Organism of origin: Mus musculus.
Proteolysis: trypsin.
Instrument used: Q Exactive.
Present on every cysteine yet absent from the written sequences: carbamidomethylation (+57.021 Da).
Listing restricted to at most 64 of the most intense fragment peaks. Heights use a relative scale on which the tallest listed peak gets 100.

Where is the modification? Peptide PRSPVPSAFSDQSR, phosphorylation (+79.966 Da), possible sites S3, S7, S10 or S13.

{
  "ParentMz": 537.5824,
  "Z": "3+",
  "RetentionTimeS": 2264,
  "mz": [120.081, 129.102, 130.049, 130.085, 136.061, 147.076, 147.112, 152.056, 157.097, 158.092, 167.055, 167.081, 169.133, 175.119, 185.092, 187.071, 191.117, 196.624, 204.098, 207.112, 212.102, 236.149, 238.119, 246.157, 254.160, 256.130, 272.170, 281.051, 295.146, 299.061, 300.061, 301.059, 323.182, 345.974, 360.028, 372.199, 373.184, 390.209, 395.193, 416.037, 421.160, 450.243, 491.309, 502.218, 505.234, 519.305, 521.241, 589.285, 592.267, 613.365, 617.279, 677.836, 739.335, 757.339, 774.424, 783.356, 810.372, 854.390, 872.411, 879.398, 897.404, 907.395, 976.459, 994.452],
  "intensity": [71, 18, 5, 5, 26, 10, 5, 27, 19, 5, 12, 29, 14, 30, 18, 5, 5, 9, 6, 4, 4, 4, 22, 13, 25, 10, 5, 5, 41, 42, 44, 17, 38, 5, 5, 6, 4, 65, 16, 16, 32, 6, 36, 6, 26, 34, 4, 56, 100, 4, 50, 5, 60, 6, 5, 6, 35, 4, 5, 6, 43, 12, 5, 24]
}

S3 is the modified position, so the peptide reads PRS[Phospho]PVPSAFSDQSR. b3 at 421.160, b5 at 617.279 and y8 at 897.404: consistent with S3, not with S7. The observation of y5 at 592.267, b5 at 617.279 and y6 at 739.335 is consistent with S3 and inconsistent with S10. For y3 at 390.209, y5 at 592.267 and y6 at 739.335, S3 gives a match and placement on S13 gives none.

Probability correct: 99%
Identified fragments: 175.119 = y1, 390.209 = y3, 505.234 = y4, 592.267 = y5, 739.335 = y6, 810.372 = y7, 897.404 = y8, 994.452 = y9, 757.339 = y13^2, 254.160 = b2, 421.160 = b3, 617.279 = b5, 158.092 = y1-NH3, 372.199 = y3-H2O, 373.184 = y3-NH3, 879.398 = y8-H2O, 236.149 = b2-H2O, 323.182 = b3-H3PO4, 519.305 = b5-H3PO4, 783.356 = b7-H2O, 774.424 = b8-H3PO4, 854.390 = b8-H2O, 589.285 = a5, 157.097 = int. PS-CO, 167.081 = int. PS-H2O, 185.092 = int. PS, 238.119 = int. PSA-H2O, 256.130 = int. PSA, 120.081 = Imm-F